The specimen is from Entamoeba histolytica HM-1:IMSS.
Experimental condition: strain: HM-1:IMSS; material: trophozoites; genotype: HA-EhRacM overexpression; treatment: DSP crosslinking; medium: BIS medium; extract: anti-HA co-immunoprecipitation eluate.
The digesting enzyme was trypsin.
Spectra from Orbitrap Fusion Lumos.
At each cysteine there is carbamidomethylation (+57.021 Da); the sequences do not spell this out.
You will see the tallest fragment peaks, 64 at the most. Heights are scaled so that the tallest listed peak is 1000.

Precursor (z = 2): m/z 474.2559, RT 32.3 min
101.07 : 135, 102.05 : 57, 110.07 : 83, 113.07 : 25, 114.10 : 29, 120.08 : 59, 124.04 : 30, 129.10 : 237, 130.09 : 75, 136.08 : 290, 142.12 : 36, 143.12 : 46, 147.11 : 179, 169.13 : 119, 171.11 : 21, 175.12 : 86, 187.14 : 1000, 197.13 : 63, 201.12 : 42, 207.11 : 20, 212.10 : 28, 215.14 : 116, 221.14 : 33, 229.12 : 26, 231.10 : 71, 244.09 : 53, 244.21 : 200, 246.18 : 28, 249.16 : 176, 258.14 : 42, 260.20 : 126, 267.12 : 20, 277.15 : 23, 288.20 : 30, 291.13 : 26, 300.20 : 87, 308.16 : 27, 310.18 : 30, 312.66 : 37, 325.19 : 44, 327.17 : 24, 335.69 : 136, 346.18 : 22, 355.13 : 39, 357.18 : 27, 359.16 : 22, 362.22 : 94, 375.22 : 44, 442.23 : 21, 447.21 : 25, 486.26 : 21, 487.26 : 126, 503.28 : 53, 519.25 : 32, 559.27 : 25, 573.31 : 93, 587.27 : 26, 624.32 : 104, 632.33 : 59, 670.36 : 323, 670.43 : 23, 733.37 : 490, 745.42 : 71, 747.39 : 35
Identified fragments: 147.11: y1 +K | 260.20: y2 +I | 375.22: y3 +D | 503.28: y4 +Q | 632.33: y5 +E | 733.37: y6 +T | 215.14: b2 +TI | 129.10: y1-H2O | 130.09: y1-NH3 | 486.26: y4-NH3 | 197.13: b2-H2O | 187.14: a2 | 357.18: int QDI | 359.16: int TEQ | 101.07: imm Q | 102.05: imm E
Possible identities:
  TITEQDIK, 0.99
Chemical formula: C40H70N10O16; Theoretical neutral mass: 946.4971 Da; Precursor error: +0.1 ppm; Cleavages seen: 6 of 7; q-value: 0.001; Protein: Myosin heavy chain (EHI_140720, C4M3P4); Protein positions: 1164-1171; Organism: Entamoeba histolytica; Measured neutral mass: 946.497 Da; Residues the ladder does not order: T1-I2